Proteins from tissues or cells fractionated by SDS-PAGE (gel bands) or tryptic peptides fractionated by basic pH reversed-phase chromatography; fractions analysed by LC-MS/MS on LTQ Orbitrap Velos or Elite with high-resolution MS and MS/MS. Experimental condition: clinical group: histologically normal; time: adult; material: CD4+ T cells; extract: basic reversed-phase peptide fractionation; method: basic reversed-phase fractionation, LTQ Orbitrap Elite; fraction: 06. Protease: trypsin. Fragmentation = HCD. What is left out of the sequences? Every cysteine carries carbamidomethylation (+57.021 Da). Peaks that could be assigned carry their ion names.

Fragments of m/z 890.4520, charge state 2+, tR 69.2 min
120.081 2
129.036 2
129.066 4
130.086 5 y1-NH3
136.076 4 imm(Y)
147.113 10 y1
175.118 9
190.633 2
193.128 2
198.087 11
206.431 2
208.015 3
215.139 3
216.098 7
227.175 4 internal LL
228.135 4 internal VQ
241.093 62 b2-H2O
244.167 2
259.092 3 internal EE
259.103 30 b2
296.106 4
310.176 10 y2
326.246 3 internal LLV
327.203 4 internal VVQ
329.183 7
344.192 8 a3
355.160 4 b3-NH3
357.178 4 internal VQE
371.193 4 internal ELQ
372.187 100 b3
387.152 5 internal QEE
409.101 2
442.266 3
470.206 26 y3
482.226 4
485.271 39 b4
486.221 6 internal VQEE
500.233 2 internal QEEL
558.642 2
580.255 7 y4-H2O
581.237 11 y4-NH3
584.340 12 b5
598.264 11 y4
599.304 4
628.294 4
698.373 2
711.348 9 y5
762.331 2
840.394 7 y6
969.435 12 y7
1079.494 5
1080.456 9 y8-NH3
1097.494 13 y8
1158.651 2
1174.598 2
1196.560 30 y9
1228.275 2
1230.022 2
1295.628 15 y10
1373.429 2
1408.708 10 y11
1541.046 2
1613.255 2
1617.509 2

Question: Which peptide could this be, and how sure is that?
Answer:
* [+43.0058]-SQLLVVQEELQCYK [firm, 99%]

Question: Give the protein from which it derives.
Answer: RILP-like protein 2 (RILPL2, Q969X0), residues 150 to 163.

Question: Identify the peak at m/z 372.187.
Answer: m/z 372.187, ion b3, the first 3 residues (SQL), charge 1+.

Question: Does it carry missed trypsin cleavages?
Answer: None present.

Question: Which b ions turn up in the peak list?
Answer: b2, b3, b4 and b5.